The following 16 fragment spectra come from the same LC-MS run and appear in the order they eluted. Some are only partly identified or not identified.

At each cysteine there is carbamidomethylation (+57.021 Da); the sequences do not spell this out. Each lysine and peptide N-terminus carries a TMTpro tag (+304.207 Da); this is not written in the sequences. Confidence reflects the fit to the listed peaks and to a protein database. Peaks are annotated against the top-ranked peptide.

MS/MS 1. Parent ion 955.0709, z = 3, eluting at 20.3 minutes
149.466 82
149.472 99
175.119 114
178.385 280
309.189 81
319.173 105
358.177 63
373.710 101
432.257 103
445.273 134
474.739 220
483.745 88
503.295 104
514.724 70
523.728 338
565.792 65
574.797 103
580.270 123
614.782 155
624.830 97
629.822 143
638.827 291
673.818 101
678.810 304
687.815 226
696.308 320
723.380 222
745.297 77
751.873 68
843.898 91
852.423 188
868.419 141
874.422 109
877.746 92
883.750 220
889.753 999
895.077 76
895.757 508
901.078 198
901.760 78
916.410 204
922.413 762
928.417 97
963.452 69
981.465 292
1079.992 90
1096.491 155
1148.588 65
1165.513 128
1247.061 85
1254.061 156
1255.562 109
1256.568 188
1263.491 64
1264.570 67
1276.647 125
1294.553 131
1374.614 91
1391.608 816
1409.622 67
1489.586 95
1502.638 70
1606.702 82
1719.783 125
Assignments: 175.119 y(1), 309.189 b(3)-H3PO4^2+, 319.173 y(3), 358.177 b(3)^2+, 373.710 b(4)-H3PO4^2+, 432.257 y(4), 474.739 b(6)-H3PO4^2+, 503.295 y(5), 514.724 b(6)-H2O^2+, 523.728 b(6)^2+, 574.797 b(8)-H3PO4^2+, 580.270 b(7)^2+, 614.782 b(8)-H2O^2+, 638.827 b(9)-H3PO4^2+, 678.810 b(9)-H2O^2+, 687.815 b(9)^2+, 696.308 y(13)-H3PO4^2+, 723.380 y(7), 745.297 y(13)^2+, 751.873 b(11)-H3PO4^2+, 852.423 y(8), 922.413 prec-H3PO4^3+, 963.452 y(9)-H2O, 981.465 y(9), 1096.491 y(10), 1148.588 b(8)-H3PO4, 1165.513 y(11)-H3PO4, 1263.491 y(11), 1276.647 b(9)-H3PO4, 1294.553 y(12)-H3PO4, 1374.614 b(9), 1391.608 y(13)-H3PO4, 1489.586 y(13), 1606.702 y(15)-H3PO4, 1719.783 y(16)-H3PO4
Best match: S(+79.97)RSESDLSQPES(+79.97)DEEGYALSGR [favoured, 65%] / SRS(+79.97)ESDLSQPES(+79.97)DEEGYALSGR [outside chance, 30%]
Measured neutral mass: 2862.191 Da

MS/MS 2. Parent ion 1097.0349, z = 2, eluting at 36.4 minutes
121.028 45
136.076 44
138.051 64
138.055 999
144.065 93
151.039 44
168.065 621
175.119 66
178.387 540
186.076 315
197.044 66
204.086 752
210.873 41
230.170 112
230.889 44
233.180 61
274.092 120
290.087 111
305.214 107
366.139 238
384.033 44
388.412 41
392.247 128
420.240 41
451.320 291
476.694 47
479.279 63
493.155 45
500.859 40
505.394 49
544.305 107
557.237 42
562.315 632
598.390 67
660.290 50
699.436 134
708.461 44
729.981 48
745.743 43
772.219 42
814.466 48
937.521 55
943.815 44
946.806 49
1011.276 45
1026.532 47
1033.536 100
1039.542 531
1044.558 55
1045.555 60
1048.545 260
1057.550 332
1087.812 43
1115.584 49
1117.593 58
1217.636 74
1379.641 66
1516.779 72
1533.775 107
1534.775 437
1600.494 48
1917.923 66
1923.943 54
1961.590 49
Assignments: 136.076 immonium Y, 305.214 intact tag, 392.247 b(1), 451.320 y(1), 479.279 b(2), 562.315 b(3)-H3PO4, 598.390 y(2), 660.290 b(3), 699.436 y(3), 814.466 y(4), 1044.558 y(6), 1045.555 y(6) iso1, 1115.584 y(7), 1533.775 y(11)
Best match: SST(+79.97)PGYTATEDTFK [probable, 95%]
Error: +0.8 ppm | Measured neutral mass: 2192.055 Da

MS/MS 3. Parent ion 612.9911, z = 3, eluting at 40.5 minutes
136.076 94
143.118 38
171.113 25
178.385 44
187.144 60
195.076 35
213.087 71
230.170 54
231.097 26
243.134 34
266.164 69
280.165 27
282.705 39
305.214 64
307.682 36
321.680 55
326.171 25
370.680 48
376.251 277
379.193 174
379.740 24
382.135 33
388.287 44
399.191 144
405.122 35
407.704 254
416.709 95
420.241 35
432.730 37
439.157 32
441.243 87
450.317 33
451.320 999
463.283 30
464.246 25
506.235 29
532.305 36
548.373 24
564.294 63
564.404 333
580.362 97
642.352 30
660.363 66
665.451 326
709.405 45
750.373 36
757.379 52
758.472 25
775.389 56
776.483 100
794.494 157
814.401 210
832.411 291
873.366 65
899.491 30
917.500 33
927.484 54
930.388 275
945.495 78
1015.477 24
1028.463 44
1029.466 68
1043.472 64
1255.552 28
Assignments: 143.118 internal-GL-CO, 171.113 internal-GL, 213.087 internal-ET-H2O, 231.097 internal-ET, 243.134 internal-LE, 282.705 y(2)^2+, 305.214 intact tag, 376.251 b(1), 451.320 y(1), 463.283 b(2), 532.305 b(3)-H3PO4, 564.404 y(2), 660.363 b(4)-H3PO4, 665.451 y(3), 775.389 b(5)-H3PO4, 776.483 y(4)-H2O, 794.494 y(4), 832.411 b(6)-H3PO4, 873.366 b(5), 930.388 b(6), 945.495 b(7)-H3PO4, 1015.477 a(7), 1043.472 b(7), 1255.552 b(9)-H2O
Best match: ASS(+79.97)QDGLETLK [probable, 95%]
Error: -0.7 ppm | Measured neutral mass: 1835.951 Da

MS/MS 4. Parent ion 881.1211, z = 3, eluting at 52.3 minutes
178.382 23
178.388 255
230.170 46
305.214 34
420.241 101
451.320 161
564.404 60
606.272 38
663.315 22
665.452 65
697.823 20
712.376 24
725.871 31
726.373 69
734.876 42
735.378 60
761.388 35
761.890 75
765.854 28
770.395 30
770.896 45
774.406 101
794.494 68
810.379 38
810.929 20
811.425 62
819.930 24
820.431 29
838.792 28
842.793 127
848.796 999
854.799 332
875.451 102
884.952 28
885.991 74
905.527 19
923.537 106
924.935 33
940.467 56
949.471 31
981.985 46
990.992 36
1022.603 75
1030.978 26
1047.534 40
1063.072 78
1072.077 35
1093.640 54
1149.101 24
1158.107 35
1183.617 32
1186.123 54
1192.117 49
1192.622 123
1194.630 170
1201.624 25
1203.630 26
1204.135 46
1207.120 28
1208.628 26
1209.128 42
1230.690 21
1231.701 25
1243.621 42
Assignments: 305.214 intact tag, 420.241 b(1), 451.320 y(1), 564.404 y(2), 606.272 b(7)^2+, 665.452 y(3), 697.823 b(9)-NH3^2+, 725.871 b(10)-H3PO4^2+, 761.388 b(11)-H3PO4^2+, 765.854 b(10)-H2O^2+, 774.406 b(4)-H3PO4, 794.494 y(4), 810.379 b(11)^2+, 810.929 b(12)-H3PO4^2+, 875.451 prec-NH3^3+, 905.527 y(5)-H2O, 923.537 y(5), 1022.603 y(6), 1093.640 y(7), 1230.690 y(8), 1231.701 y(8) iso1
Best match: DERS(+79.97)PQNLSHAVEETLK [probable, 95%]
Error: +0.3 ppm | Measured neutral mass: 2640.341 Da

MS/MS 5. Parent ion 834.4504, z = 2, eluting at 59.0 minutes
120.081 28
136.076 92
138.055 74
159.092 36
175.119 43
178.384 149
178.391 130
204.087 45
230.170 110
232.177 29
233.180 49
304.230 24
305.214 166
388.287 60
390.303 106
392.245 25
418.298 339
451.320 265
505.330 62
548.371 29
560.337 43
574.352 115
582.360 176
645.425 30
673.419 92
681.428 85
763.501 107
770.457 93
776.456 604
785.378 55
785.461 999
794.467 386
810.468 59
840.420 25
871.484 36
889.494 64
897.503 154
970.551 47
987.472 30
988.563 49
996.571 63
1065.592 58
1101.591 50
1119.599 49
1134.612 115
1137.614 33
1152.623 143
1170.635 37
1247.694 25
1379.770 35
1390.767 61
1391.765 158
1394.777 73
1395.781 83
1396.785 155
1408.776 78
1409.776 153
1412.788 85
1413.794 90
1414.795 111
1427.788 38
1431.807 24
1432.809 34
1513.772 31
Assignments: 305.214 intact tag, 390.303 a(1), 418.298 b(1), 451.320 y(1), 505.330 b(2), 574.352 b(3)-H3PO4, 582.360 y(2), 673.419 b(4)-H3PO4, 681.428 y(3), 785.461 prec-H3PO4^2+, 810.468 y(4), 840.420 b(5)-H2O, 889.494 b(6)-H3PO4, 897.503 y(5), 987.472 b(6), 988.563 b(7)-H3PO4, 996.571 y(6), 1065.592 y(7)-H3PO4, 1119.599 b(8)-H3PO4, 1152.623 y(8)-H3PO4
Best match: ISS(+79.97)VSEVMK [secure, 99%]
Error: +0.0 ppm | Measured neutral mass: 1666.886 Da

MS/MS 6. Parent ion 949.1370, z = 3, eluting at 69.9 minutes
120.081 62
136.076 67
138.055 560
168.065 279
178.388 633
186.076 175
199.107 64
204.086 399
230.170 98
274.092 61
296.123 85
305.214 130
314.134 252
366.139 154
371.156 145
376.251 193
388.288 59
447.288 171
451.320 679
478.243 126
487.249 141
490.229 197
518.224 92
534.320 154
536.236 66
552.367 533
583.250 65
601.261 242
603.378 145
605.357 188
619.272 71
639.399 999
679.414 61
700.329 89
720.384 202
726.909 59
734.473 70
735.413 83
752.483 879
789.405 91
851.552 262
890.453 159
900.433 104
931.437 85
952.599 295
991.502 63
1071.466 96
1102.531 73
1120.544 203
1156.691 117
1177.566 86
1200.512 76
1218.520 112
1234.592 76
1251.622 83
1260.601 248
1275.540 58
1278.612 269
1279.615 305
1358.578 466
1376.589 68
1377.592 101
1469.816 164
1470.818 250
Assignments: 120.081 immonium F, 199.107 internal-TP, 296.123 internal-PTD-H2O, 305.214 intact tag, 314.134 internal-PTD, 371.156 internal-PTDG, 376.251 b(1), 447.288 b(2), 451.320 y(1), 518.224 internal-PTDGF, 534.320 b(3), 552.367 y(2), 605.357 b(4), 619.272 internal-PTDGFT, 639.399 y(3), 720.384 b(5), 734.473 y(4)-H2O, 735.413 y(11)^2+, 752.483 y(4), 789.405 b(6)-H3PO4, 851.552 y(5), 890.453 b(7)-H3PO4, 952.599 y(6), 991.502 b(8)-H3PO4, 1071.466 b(8)-H2O, 1120.544 b(9)-H3PO4, 1156.691 y(8), 1177.566 b(10)-H3PO4, 1200.512 b(9)-H2O, 1218.520 b(9), 1275.540 b(10), 1278.612 b(11)-H3PO4, 1279.615 b(11)-H3PO4 iso1, 1358.578 b(11)-H2O, 1376.589 b(11), 1377.592 b(11) iso1, 1469.816 y(11), 1470.818 y(11) iso1
Best match: AASADS(+79.97)TTEGTPTDGFTVLSTK [probable, 90%] / AASADST(+79.97)TEGTPTDGFTVLSTK [outside chance, 10%]
Error: -1.2 ppm | Measured neutral mass: 2844.389 Da

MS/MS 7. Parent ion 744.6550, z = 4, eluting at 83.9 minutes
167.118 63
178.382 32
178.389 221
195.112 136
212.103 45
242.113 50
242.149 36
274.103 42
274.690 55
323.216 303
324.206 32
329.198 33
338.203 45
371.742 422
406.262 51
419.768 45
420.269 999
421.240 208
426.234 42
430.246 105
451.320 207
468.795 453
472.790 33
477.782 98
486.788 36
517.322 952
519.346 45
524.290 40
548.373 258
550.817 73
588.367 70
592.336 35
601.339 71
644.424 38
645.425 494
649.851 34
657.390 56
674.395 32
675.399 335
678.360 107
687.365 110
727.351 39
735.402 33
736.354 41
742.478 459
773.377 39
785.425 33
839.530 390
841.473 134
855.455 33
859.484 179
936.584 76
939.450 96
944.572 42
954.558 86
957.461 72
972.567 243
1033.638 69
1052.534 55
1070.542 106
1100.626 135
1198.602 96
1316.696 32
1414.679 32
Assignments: 167.118 internal-PP-CO, 195.112 internal-PP, 242.149 internal-LQ, 274.103 internal-TDG, 274.690 y(2)^2+, 323.216 y(3)^2+, 371.742 y(4)^2+, 406.262 b(1), 420.269 y(5)^2+, 426.234 internal-PSLQ, 451.320 y(1), 468.795 y(6)^2+, 517.322 y(7)^2+, 519.346 b(2), 548.373 y(2), 588.367 b(3)-H2O, 645.425 y(3), 675.399 b(4)-H3PO4, 742.478 y(4), 773.377 b(4), 839.530 y(5), 859.484 b(6)-H3PO4, 936.584 y(6), 939.450 b(6)-H2O, 957.461 b(6), 972.567 b(7)-H3PO4, 1033.638 y(7), 1052.534 b(7)-H2O, 1070.542 b(7), 1100.626 b(8)-H3PO4, 1198.602 b(8), 1316.696 b(10)-H3PO4, 1414.679 b(10)
Best match: TLSS(+79.97)PSLQTDGLTASVPPPPPPK [uncertain, 55%] / TLS(+79.97)SPSLQTDGLTASVPPPPPPK [uncertain, 45%]
Measured neutral mass: 2974.591 Da

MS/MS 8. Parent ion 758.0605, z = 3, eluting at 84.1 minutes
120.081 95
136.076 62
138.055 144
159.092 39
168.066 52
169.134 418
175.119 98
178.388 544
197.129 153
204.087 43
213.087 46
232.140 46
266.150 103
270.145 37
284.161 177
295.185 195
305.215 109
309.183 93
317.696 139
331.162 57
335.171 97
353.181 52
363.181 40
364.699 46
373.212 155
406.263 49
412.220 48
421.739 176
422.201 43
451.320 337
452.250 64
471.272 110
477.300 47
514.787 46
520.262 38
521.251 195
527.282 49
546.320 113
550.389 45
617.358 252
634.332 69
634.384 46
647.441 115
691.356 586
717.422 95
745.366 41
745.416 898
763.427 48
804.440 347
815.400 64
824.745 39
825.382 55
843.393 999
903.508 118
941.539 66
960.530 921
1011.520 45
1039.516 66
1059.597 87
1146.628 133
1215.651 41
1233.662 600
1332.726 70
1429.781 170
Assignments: 169.134 internal-PV-CO, 175.119 y(1), 197.129 internal-PV, 232.140 y(2), 266.150 internal-PVS-H2O, 284.161 internal-PVS, 305.215 intact tag, 331.162 internal-SSVG, 363.181 y(3), 373.212 internal-VSSV, 406.263 b(1), 412.220 internal-QPVS, 477.300 b(2), 521.251 y(5), 527.282 internal-PVSSVG, 546.320 b(3)-H3PO4, 634.332 y(6), 691.356 y(7), 745.416 b(5)-H3PO4, 804.440 y(8), 815.400 a(5), 825.382 b(5)-H2O, 843.393 b(5), 903.508 y(9), 941.539 b(7)-H3PO4, 960.530 y(10), 1011.520 a(7), 1039.516 b(7), 1059.597 y(11), 1146.628 y(12), 1215.651 y(13)-H2O, 1233.662 y(13), 1332.726 y(14), 1429.781 y(15)
Best match: TAS(+79.97)AQPVSSVGVLGLGTMGR [secure, 99%]
Error: -1.0 ppm | Measured neutral mass: 2271.160 Da

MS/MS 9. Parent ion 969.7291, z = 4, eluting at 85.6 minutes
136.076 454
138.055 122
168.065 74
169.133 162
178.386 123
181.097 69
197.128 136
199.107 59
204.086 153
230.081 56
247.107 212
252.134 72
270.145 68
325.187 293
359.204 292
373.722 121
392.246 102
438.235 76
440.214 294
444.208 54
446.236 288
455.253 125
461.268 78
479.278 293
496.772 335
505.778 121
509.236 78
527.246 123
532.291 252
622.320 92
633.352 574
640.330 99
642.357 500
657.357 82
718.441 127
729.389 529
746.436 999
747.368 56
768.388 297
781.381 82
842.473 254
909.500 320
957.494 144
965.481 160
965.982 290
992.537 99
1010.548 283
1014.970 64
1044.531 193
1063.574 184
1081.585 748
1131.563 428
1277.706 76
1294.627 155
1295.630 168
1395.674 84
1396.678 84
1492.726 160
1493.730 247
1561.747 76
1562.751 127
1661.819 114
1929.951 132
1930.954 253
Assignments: 136.076 immonium Y, 169.133 internal-PV-CO, 181.097 internal-PT-H2O, 197.128 internal-PV, 199.107 internal-PT, 252.134 internal-TAP-H2O, 270.145 internal-TAP, 325.187 internal-PVQ, 359.204 y(3), 392.246 b(1), 440.214 internal-PVQD, 444.208 internal-QDSL, 446.236 y(4), 461.268 b(2)-H2O, 479.278 b(2), 527.246 internal-PVQDS, 633.352 b(4), 640.330 internal-PVQDSL, 642.357 y(6), 718.441 a(5), 729.389 y(7), 746.436 b(5), 781.381 y(15)-H3PO4^2+, 842.473 y(8), 909.500 b(6), 957.494 y(9), 992.537 b(7)-H2O, 1010.548 b(7), 1044.531 y(10), 1063.574 b(8)-H2O, 1081.585 b(8), 1131.563 y(11), 1277.706 b(10), 1294.627 y(12), 1295.630 y(12) iso1, 1395.674 y(13), 1396.678 y(13) iso1, 1492.726 y(14), 1493.730 y(14) iso1, 1561.747 y(15)-H3PO4, 1562.751 y(15)-H3PO4 iso1, 1929.951 y(19)-H3PO4, 1930.954 y(19)-H3PO4 iso1
Best match: SSPGLYTAPVQDSLQPTAVS(+79.97)PTYSSDISPVSPSR [probable, 95%]
Error: +0.9 ppm | Measured neutral mass: 3874.887 Da

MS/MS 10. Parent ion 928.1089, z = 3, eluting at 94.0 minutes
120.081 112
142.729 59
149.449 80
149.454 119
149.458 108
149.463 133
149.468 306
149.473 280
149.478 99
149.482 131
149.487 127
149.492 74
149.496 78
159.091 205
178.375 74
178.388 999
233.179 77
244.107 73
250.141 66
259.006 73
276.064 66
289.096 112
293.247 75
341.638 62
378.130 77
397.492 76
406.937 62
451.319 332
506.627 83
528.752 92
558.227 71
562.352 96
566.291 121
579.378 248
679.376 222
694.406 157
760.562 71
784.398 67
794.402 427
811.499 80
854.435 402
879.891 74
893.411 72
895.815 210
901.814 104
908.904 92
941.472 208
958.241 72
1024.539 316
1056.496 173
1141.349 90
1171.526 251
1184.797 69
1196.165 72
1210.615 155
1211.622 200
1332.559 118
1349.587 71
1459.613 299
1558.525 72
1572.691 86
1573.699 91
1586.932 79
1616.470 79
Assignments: 120.081 immonium F, 159.091 immonium W, 244.107 internal-WG, 276.064 internal-DC, 289.096 internal-CQ, 378.130 internal-DFD, 451.319 y(1), 562.352 y(2)-NH3, 566.291 b(2), 579.378 y(2), 679.376 b(3), 694.406 y(3), 794.402 b(4), 854.435 y(4), 941.472 b(5), 1024.539 y(6), 1056.496 b(6), 1171.526 b(7), 1210.615 y(7), 1211.622 y(7) iso1, 1459.613 b(9), 1572.691 b(10), 1573.699 b(10) iso1
Best match: TCIDFDDCQIWGICDQK [secure, 99%]
Error: -0.3 ppm | Measured neutral mass: 2781.305 Da

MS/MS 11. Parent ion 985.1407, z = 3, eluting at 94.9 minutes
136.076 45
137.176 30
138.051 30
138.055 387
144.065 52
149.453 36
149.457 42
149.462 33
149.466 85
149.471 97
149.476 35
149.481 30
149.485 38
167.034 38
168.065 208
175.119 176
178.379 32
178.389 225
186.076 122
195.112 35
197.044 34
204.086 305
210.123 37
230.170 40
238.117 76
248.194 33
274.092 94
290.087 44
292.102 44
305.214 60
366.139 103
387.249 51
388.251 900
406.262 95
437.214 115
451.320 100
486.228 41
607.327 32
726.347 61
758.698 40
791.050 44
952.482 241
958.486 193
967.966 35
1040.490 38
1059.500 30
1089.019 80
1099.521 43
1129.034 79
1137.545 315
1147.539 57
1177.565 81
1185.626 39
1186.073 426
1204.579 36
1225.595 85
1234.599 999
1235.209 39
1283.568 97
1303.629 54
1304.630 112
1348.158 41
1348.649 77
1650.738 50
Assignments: 136.076 immonium Y, 175.119 y(1), 305.214 intact tag, 437.214 y(3), 486.228 b(1), 607.327 internal-PPPAMI, 758.698 y(20)^3+, 791.050 y(21)^3+, 952.482 prec-H3PO4^3+, 1040.490 y(18)^2+, 1089.019 y(19)^2+, 1129.034 y(20)-NH3^2+, 1137.545 y(20)^2+, 1177.565 y(21)-NH3^2+, 1186.073 y(21)^2+, 1225.595 y(22)-H2O^2+, 1234.599 y(22)^2+, 1283.568 y(11), 1650.738 y(14)-NH3
Best match: T(+79.97)PPPPPAMIPMRPPYGYPGDFDR [probable, 90%]
Error: -0.9 ppm | Measured neutral mass: 2952.400 Da

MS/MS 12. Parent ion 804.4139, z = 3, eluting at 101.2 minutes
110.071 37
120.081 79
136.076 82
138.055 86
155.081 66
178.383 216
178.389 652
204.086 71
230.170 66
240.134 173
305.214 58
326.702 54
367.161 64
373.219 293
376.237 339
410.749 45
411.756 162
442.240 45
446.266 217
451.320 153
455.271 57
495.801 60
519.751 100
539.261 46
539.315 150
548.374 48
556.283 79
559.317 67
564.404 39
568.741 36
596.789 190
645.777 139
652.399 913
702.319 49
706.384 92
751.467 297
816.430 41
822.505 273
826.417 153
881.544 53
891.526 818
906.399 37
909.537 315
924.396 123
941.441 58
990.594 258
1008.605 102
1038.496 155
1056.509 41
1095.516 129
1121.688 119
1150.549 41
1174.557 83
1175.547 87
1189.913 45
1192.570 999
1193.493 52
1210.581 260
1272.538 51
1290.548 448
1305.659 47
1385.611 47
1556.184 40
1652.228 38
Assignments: 120.081 immonium F, 155.081 internal-PG, 305.214 intact tag, 367.161 internal-PGPD, 373.219 y(3), 442.240 y(4)-H3PO4, 519.751 y(10)-H3PO4^2+, 539.315 b(2), 556.283 y(5)-H3PO4, 568.741 y(10)^2+, 596.789 y(12)-H3PO4^2+, 645.777 y(12)^2+, 652.399 b(3), 702.319 y(13)^2+, 751.467 b(4), 822.505 b(5), 826.417 y(8)-H3PO4, 881.544 a(6), 891.526 b(6)-H2O, 909.537 b(6), 924.396 y(8), 941.441 y(9)-H3PO4, 990.594 b(7)-H2O, 1008.605 b(7), 1038.496 y(10)-H3PO4, 1095.516 y(11)-H3PO4, 1121.688 b(8), 1192.570 y(12)-H3PO4, 1193.493 y(11), 1272.538 y(12)-H2O, 1290.548 y(12), 1305.659 y(13)-H3PO4, 1385.611 y(13)-H2O
Best match: SFLVASVLPGPDGNVNS(+79.97)PTR [secure, 99%]
Error: -0.8 ppm | Measured neutral mass: 2410.220 Da

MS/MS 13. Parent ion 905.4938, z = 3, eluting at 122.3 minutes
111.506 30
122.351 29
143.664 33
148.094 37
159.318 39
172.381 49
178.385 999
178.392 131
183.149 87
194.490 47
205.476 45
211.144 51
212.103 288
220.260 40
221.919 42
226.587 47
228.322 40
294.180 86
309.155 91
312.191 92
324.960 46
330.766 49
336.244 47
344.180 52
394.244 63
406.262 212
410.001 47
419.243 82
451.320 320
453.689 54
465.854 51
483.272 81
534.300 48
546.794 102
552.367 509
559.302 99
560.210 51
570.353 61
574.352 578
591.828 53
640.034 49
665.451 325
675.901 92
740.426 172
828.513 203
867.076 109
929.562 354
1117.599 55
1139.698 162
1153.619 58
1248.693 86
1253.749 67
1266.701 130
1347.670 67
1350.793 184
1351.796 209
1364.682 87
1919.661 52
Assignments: 183.149 internal-LP-CO, 211.144 internal-LP, 212.103 internal-PN, 294.180 internal-PIT-H2O, 309.155 internal-PNP, 312.191 internal-PIT, 406.262 b(1), 451.320 y(1), 552.367 y(2), 570.353 y(7)^2+, 574.352 b(3), 665.451 y(3), 675.901 y(9)^2+, 740.426 b(5)-H3PO4, 828.513 y(4), 929.562 y(5), 1139.698 y(7), 1153.619 b(9)-H3PO4, 1253.749 y(8), 1266.701 b(10)-H3PO4, 1350.793 y(9), 1351.796 y(9) iso1, 1364.682 b(10)
Best match: TPAPS(+79.97)PQTSLPNPITYLTK [secure, 99%]
Error: +0.3 ppm | Measured neutral mass: 2713.460 Da

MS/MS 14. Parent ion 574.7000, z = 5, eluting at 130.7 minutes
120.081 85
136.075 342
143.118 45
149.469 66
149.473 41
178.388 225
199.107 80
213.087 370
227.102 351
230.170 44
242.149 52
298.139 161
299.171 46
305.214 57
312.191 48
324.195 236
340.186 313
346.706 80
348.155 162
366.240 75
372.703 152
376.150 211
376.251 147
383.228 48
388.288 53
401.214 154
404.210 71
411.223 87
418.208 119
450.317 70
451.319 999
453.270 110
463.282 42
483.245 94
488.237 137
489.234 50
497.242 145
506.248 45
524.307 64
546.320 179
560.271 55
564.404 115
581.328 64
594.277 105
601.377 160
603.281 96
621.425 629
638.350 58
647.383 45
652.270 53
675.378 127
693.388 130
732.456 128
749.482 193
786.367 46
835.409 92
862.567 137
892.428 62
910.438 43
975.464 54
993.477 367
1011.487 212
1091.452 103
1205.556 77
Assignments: 120.081 immonium F, 136.075 immonium Y, 199.107 internal-TP, 213.087 internal-PD, 227.102 internal-PE, 242.149 internal-LQ, 298.139 internal-APE, 299.171 internal-LQG, 305.214 intact tag, 340.186 internal-PEI, 376.150 internal-PDY, 376.251 b(1), 411.223 internal-IAPE, 451.319 y(1), 453.270 internal-PEIL, 463.282 b(2), 489.234 internal-PDYI, 546.320 b(3)-H3PO4, 560.271 internal-PDYIA, 564.404 y(2), 581.328 internal-PEILQ, 601.377 y(8)^2+, 621.425 y(3), 638.350 internal-PEILQG, 693.388 b(4)-H3PO4, 732.456 y(4)-NH3, 749.482 y(4), 862.567 y(5), 910.438 b(6)-H3PO4, 1011.487 b(7)-H3PO4, 1091.452 b(7)-H2O
Best match: AST(+79.97)FCGTPDYIAPEILQGLK [probable, 85%] / AS(+79.97)TFCGTPDYIAPEILQGLK [outside chance, 10%]
Error: +0.2 ppm | Measured neutral mass: 2868.464 Da

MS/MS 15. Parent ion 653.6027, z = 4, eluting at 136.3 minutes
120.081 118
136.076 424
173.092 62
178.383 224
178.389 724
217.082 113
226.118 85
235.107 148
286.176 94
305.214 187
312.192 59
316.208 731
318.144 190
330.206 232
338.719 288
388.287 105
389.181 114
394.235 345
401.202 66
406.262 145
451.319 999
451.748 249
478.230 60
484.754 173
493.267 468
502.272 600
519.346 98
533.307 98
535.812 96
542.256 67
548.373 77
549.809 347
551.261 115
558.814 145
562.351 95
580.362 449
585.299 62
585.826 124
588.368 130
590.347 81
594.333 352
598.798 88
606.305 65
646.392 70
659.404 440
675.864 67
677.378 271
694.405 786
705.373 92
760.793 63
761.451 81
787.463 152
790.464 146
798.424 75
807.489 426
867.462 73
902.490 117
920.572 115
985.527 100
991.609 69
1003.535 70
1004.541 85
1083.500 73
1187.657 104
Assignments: 136.076 immonium Y, 286.176 internal-TLA, 305.214 intact tag, 401.202 internal-DTLA, 406.262 b(1), 451.319 y(1), 519.346 b(2), 562.351 y(2)-H2O, 580.362 y(2), 588.368 b(3)-H3PO4, 659.404 b(4)-H3PO4, 677.378 y(3)-NH3, 694.405 y(3), 787.463 b(5)-H3PO4, 790.464 y(4)-NH3, 807.489 y(4), 902.490 b(6)-H3PO4, 920.572 y(5), 991.609 y(6), 1003.535 b(7)-H3PO4, 1004.541 b(7)-H3PO4 iso1, 1083.500 b(7)-H2O, 1187.657 b(9)-H3PO4
Best match: TIS(+79.97)AQDTLAYATALLNEK [secure, 99%]
Error: +0.5 ppm | Measured neutral mass: 2610.382 Da

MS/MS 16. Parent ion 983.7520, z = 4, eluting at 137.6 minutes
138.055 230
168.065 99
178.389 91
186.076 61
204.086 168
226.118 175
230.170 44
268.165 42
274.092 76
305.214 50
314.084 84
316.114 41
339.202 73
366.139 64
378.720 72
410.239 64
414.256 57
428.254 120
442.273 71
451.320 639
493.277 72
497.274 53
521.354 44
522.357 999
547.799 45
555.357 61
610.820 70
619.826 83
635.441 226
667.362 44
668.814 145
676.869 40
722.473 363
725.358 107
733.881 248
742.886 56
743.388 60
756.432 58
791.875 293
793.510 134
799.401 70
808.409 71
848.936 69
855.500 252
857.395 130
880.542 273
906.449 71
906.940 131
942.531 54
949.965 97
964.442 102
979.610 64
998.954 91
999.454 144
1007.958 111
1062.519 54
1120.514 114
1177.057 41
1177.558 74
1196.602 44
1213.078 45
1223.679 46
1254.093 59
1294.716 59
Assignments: 226.118 internal-PQ, 305.214 intact tag, 316.114 internal-ADE, 339.202 internal-PQL, 378.720 b(4)^2+, 410.239 internal-PQLA, 428.254 b(5)^2+, 442.273 b(1), 451.320 y(1), 522.357 y(2), 555.357 b(2), 635.441 y(3), 668.814 b(10)-H2O^2+, 722.473 y(4), 725.358 b(11)-H2O^2+, 742.886 b(12)-H3PO4^2+, 743.388 b(12)-H3PO4^2+ iso1, 756.432 b(4), 791.875 b(12)^2+, 793.510 y(5), 808.409 b(13)-H3PO4^2+, 855.500 b(5), 857.395 b(13)^2+, 880.542 y(6), 942.531 b(6), 964.442 b(15)^2+, 979.610 y(7), 998.954 b(16)-H2O^2+, 999.454 b(16)-NH3^2+, 1007.958 b(16)^2+, 1120.514 b(18)^2+, 1177.057 b(19)^2+, 1177.558 b(19)^2+ iso1, 1223.679 y(9), 1254.093 b(21)-H2O^2+, 1294.716 y(10)
Best match: HLSNVSSTGS(+79.97)IDMVDSPQLATLADEVSASLAK [uncertain, 40%] / HLSNVSS(+79.97)TGSIDMVDSPQLATLADEVSASLAK [outside chance, 35%] / HLSNVSST(+79.97)GSIDMVDSPQLATLADEVSASLAK [outside chance, 15%]
Measured neutral mass: 3930.979 Da

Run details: The sample derives from Mus musculus. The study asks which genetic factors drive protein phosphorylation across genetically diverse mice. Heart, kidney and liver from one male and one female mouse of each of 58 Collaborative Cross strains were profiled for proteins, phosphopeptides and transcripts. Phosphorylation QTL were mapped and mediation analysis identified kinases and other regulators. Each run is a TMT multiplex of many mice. Peptides were produced with trypsin as the protease. The fragments were produced by HCD.